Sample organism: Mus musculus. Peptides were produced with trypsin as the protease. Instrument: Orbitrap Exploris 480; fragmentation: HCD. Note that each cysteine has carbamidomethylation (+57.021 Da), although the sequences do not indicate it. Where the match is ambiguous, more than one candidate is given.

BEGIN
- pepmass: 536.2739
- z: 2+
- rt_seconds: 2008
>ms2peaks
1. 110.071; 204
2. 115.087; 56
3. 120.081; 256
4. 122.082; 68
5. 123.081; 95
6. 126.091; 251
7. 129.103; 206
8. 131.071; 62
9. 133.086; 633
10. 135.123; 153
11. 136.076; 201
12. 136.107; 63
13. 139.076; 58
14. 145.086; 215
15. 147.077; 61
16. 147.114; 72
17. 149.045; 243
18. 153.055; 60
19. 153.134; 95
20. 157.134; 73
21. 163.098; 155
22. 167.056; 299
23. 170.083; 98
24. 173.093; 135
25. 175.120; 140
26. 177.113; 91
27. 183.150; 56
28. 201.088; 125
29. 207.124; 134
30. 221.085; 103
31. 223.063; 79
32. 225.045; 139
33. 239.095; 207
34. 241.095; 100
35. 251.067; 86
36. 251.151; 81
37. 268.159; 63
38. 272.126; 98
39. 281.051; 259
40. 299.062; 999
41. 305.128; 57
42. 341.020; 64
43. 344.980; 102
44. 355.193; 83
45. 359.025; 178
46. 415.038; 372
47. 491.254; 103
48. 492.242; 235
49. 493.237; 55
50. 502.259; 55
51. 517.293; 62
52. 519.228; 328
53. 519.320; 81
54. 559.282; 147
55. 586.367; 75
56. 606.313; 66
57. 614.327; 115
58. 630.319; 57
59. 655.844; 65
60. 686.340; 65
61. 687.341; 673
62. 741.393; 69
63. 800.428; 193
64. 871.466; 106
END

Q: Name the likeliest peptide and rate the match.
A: EAALGAGFSDK[Label:13C(6)], 99%

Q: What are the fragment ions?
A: 120.081 imm(F), 135.123 y1-H2O, 136.107 y1-NH3, 153.134 y1, 173.093 a2, 201.088 b2, 268.159 y2, 272.126 b3, 355.193 y3, 502.259 y4, 559.282 y5, 630.319 y6, 687.341 y7, 800.428 y8, 871.466 y9

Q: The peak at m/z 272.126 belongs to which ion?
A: m/z 272.126 is due to b3, that is, the first 3 residues (EAA), charge 1+.

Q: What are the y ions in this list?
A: y1, y2, y3, y4, y5, y6, y7, y8 and y9.